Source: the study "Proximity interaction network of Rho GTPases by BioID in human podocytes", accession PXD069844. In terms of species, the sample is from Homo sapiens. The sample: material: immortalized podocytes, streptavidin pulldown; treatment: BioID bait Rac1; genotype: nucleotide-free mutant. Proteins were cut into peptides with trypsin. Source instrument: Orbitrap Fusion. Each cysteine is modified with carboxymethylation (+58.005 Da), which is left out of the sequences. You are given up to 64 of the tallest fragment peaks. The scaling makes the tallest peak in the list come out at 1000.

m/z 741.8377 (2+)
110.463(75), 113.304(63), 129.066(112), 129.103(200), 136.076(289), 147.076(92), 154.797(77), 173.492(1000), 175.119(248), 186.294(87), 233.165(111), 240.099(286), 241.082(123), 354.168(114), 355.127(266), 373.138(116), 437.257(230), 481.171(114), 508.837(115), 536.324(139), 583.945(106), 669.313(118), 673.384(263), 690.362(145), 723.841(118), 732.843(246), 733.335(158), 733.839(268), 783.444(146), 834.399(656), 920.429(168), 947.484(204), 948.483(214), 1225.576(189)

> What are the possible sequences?
1) EQDYLCHVYVR	99%

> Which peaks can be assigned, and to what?
175.119 -> y1 | 437.257 -> y3 | 536.324 -> y4 | 673.384 -> y5 | 834.399 -> y6 | 947.484 -> y7 | 1225.576 -> y9 | 373.138 -> b3 | 240.099 -> b2-H2O | 241.082 -> b2-NH3 | 355.127 -> b3-H2O | 732.843 -> precursor-H2O 2+ | 733.335 -> precursor-NH3 2+ | 136.076 -> immonium Y | 733.839 -> precursor-NH3 2+ isotope | 948.483 -> y7 isotope

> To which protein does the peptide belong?
Synaptobrevin homolog YKT6 (YKT6, O15498), residues 61 to 71.

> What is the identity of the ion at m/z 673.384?
Assignment for m/z 673.384: y5, i.e. the last 5 residues (HVYVR), charge 1+.